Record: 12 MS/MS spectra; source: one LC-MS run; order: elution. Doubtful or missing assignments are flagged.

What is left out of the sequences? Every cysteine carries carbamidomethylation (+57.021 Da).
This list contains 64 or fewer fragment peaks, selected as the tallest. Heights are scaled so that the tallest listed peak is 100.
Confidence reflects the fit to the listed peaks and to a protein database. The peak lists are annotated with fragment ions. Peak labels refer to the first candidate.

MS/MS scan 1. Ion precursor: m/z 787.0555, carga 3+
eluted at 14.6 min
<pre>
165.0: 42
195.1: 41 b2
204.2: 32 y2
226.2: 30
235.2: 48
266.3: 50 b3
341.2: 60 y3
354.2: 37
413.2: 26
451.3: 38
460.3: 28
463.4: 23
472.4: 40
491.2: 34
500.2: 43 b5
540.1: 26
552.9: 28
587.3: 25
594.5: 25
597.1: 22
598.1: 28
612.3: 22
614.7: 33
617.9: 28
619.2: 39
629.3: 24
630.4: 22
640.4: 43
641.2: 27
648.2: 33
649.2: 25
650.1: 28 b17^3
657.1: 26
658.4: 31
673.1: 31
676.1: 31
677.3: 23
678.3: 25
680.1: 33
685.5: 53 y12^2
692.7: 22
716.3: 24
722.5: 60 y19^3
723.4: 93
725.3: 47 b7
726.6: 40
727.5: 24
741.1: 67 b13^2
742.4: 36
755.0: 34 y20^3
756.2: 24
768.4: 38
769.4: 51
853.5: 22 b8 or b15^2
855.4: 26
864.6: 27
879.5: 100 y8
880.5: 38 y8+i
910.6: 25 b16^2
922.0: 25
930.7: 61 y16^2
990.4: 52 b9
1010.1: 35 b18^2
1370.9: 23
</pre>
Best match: PPAPHPQQHPQQHPQNQAHGK
Probability: 0.99
Mods: none
Backbone bonds with an ion: 11 of 20
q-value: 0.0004
Taxon: Homo sapiens
Order taken from the database: P4-H5, P6-Q7, Q8-H9, P10-H13, P14-N16, G20-K21

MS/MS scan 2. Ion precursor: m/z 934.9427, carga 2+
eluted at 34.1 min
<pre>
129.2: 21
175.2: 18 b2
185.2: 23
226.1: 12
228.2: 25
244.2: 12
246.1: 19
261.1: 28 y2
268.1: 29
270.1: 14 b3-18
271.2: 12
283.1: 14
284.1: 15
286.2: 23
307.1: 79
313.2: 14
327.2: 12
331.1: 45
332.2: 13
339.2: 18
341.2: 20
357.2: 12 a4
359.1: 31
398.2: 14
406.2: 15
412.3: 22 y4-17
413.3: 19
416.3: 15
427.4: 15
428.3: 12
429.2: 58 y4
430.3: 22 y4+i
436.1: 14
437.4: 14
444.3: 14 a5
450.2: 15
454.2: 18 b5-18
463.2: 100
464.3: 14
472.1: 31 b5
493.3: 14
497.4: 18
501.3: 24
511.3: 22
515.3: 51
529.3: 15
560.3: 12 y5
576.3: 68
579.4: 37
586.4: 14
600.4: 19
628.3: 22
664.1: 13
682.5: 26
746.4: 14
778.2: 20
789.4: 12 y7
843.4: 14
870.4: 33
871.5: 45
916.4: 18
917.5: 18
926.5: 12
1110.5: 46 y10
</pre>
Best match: SSLPSTADPSHQTMPANK
Probability: 0.90
Mods: none
Backbone bonds with an ion: 7 of 17
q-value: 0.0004
Taxon: Homo sapiens
Order taken from the database: L3-S5, T6-D8, P9-H11, Q12-T13, P15-A16, N17-K18

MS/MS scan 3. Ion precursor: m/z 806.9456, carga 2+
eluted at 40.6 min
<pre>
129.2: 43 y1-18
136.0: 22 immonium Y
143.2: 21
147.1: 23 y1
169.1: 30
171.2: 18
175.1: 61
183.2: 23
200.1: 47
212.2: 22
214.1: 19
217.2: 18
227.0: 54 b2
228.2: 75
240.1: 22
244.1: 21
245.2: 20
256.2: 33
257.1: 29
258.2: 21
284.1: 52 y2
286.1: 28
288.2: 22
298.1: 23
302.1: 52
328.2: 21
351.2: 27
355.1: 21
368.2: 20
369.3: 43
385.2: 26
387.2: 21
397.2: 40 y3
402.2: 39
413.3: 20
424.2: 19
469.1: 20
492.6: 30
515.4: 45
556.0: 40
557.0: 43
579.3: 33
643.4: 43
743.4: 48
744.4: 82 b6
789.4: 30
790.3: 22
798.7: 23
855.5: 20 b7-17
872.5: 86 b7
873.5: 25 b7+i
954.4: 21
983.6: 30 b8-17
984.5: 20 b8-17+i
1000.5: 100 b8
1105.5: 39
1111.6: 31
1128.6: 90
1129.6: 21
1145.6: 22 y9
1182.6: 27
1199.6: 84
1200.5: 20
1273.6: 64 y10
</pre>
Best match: ILLQYLKQESIDK, carrying a sodium ion in place of a proton (+21.982 Da) at an undetermined site
Probability: 0.90
Taxon: Homo sapiens

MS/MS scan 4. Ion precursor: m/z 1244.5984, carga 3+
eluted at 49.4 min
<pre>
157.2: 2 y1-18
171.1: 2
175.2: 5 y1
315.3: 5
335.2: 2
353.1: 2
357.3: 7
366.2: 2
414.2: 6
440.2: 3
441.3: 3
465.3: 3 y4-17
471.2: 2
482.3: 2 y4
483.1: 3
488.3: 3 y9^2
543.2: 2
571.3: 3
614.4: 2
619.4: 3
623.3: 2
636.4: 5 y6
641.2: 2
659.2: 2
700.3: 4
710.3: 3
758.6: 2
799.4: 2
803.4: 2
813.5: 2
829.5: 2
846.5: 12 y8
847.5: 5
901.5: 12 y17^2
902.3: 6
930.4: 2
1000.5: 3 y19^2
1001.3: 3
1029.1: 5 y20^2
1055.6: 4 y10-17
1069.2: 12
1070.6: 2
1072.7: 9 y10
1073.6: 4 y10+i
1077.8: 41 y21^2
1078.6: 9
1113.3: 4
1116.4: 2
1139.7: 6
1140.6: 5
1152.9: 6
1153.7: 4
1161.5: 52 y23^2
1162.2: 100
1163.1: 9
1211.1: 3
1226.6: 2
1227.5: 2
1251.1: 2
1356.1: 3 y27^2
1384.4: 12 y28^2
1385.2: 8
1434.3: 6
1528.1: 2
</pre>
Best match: GSGSSTSLSTVGSEGDPAPGPTPACSASRPEPLPGPPIR picked at isotope +1
Probability: 0.30

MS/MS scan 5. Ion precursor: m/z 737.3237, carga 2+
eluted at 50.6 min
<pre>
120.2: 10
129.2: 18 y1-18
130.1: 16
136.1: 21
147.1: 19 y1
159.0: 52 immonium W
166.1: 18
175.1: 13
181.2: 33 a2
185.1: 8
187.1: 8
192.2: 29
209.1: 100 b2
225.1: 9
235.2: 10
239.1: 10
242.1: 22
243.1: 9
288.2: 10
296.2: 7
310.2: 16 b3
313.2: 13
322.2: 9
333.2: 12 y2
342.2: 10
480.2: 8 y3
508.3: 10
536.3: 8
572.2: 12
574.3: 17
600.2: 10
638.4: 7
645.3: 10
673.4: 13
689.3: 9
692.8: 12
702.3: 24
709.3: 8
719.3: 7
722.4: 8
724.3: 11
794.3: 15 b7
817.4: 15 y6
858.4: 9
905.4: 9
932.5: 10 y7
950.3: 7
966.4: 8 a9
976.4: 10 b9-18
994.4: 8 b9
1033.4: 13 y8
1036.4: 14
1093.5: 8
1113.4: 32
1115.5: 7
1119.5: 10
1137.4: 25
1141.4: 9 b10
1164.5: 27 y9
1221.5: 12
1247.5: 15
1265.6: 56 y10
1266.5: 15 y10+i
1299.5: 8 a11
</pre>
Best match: AHTMTDDVTFWK with a sodium ion in place of a proton (+21.982 Da) (unlocalised)
Probability: 0.90
Taxon: Homo sapiens

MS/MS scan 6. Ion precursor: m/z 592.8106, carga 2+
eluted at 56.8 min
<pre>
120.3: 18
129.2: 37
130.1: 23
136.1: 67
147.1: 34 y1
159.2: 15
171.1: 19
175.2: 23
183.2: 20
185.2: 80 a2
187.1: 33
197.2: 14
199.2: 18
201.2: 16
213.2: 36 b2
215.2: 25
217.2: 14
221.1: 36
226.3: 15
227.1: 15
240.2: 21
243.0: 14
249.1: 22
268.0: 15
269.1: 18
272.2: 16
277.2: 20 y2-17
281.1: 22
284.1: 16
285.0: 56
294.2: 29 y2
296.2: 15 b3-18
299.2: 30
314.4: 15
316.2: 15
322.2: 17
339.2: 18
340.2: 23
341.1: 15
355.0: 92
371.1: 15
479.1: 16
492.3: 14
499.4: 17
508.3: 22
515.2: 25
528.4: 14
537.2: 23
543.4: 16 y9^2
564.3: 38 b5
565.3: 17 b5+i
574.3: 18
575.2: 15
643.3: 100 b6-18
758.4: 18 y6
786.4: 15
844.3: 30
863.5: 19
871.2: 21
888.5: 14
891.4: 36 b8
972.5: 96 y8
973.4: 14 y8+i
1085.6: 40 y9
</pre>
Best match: VLTIDPTEFK and a sodium ion in place of a proton (+21.982 Da), position not fixed by the fragments
Probability: 0.90
Taxon: Homo sapiens

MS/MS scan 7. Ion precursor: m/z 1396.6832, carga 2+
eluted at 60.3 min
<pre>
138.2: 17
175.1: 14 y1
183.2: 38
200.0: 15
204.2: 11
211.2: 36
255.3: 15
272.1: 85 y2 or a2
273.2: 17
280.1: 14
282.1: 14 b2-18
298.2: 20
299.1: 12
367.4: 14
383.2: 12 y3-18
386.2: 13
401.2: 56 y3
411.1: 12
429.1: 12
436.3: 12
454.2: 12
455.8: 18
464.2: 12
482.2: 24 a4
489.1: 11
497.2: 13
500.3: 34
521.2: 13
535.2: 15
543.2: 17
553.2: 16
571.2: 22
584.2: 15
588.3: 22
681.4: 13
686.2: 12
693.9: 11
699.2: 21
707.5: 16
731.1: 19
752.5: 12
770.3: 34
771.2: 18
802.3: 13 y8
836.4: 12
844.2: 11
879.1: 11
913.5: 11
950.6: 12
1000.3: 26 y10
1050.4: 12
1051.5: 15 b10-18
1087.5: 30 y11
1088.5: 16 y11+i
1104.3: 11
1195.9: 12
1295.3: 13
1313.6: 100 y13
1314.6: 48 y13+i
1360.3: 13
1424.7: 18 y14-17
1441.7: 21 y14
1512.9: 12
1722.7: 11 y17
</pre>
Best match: WIPLSSDAQAPLAQPESPTASAGDEPR picked at isotope +1
Probability: 0.90
Mods: none
Backbone bonds with an ion: 8 of 26
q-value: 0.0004
Taxon: Homo sapiens
Order taken from the database: W1-A10, P11-A13, P15-E16, P18-T19, A20-D24, E25-P26

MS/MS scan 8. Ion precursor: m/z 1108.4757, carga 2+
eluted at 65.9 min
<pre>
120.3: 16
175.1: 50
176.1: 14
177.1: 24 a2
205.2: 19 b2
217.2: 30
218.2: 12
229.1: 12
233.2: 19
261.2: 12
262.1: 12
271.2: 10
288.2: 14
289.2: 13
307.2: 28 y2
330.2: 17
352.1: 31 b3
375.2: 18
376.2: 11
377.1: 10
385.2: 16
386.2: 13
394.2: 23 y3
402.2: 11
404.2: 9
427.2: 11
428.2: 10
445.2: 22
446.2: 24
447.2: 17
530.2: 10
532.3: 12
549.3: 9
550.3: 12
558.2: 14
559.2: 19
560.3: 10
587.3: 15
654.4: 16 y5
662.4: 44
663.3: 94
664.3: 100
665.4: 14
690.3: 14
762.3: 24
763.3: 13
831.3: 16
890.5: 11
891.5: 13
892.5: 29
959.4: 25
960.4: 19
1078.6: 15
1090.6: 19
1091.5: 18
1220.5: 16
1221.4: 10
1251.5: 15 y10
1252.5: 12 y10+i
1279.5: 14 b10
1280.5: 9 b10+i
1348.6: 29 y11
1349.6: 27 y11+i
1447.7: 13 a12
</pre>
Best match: GFFICDQPYEPVSPYSCK with a sodium ion in place of a proton (+21.982 Da); the site is not settled
Probability: 0.40

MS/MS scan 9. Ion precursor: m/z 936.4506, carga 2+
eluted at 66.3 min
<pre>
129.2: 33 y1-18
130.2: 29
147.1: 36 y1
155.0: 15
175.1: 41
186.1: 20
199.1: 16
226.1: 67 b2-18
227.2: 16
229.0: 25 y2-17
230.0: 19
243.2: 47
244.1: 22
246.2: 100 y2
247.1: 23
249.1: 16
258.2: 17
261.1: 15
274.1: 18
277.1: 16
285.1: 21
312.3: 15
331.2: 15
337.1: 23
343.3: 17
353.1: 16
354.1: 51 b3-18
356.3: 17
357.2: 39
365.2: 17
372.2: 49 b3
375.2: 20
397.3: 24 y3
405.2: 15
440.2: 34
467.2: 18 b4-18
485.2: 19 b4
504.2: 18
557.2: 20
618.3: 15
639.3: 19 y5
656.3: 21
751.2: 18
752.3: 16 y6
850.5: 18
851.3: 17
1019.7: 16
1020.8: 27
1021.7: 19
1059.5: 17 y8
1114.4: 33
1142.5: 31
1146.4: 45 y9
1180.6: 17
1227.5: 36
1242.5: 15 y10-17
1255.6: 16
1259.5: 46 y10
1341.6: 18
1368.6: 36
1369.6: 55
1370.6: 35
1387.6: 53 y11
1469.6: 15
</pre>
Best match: ENQLQLSCFINQEVK with a sodium ion in place of a proton (+21.982 Da) (unlocalised)
Probability: 0.90
Taxon: Homo sapiens

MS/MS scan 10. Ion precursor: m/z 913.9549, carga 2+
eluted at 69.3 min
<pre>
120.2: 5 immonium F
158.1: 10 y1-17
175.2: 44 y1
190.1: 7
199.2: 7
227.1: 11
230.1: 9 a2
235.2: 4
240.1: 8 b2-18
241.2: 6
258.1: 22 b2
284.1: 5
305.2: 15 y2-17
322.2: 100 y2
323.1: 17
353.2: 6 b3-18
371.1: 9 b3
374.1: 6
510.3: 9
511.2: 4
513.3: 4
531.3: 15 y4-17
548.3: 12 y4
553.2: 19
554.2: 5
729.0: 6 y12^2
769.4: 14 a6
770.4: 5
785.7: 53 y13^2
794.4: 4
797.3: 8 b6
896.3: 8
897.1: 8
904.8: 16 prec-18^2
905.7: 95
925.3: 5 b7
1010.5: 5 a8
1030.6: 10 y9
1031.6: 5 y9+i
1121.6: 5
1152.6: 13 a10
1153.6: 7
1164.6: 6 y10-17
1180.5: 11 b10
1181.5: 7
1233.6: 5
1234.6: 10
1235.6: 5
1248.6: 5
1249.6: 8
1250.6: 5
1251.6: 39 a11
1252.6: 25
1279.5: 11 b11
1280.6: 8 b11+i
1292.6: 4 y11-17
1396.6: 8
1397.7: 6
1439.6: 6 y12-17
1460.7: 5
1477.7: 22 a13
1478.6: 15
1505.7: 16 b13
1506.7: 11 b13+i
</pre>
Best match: QEIFQEQLAAVPEFR with a sodium ion in place of a proton (+21.982 Da); the site is not settled
Probability: 0.90
Taxon: Homo sapiens

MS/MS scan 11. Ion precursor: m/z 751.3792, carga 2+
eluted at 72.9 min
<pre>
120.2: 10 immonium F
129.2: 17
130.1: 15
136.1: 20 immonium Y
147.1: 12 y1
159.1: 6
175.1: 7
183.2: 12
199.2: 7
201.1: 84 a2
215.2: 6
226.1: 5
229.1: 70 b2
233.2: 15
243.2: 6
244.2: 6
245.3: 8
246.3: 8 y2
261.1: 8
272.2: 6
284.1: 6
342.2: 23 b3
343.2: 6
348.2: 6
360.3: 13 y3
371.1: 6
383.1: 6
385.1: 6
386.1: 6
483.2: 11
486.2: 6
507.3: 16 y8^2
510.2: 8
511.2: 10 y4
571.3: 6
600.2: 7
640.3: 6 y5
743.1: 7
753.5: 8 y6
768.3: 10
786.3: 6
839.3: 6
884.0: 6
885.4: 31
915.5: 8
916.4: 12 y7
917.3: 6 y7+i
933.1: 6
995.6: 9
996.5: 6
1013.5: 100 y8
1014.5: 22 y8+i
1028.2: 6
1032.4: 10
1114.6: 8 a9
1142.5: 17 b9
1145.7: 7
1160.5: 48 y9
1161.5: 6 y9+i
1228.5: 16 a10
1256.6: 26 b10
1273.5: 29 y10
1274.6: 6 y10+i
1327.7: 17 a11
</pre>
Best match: DILFPYIEENVK + a sodium ion in place of a proton (+21.982 Da) (site open)
Probability: 0.90
Taxon: Homo sapiens

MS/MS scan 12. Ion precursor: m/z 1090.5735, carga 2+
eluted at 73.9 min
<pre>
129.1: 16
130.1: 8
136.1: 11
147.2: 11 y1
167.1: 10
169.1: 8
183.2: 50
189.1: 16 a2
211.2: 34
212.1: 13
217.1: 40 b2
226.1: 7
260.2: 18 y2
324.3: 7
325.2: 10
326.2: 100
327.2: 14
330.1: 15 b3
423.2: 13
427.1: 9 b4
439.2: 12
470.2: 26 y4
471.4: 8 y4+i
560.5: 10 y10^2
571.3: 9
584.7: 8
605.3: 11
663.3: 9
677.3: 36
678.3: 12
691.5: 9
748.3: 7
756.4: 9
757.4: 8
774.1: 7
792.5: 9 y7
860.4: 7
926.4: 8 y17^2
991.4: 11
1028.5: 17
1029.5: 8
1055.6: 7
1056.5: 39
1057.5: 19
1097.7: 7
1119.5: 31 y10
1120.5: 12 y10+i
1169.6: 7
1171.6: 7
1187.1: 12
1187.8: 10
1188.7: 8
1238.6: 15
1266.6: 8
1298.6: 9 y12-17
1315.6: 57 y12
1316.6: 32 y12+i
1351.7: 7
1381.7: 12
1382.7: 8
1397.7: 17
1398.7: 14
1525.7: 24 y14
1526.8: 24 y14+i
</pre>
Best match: SELPLDPLPVPTEEGNPLLK and a sodium ion in place of a proton (+21.982 Da), position not fixed by the fragments
Probability: 0.90
Taxon: Homo sapiens

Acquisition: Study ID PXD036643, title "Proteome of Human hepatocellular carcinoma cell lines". Taxon: Homo sapiens. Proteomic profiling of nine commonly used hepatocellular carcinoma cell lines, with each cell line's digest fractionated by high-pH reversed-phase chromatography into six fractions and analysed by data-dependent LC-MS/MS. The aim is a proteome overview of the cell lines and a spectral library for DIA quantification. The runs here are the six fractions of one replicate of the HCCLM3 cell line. The proteins were cleaved with trypsin. Mass spectrometer: Q Exactive HF. Fragmentation method: HCD. Fragment tolerance: 0.5 m/z.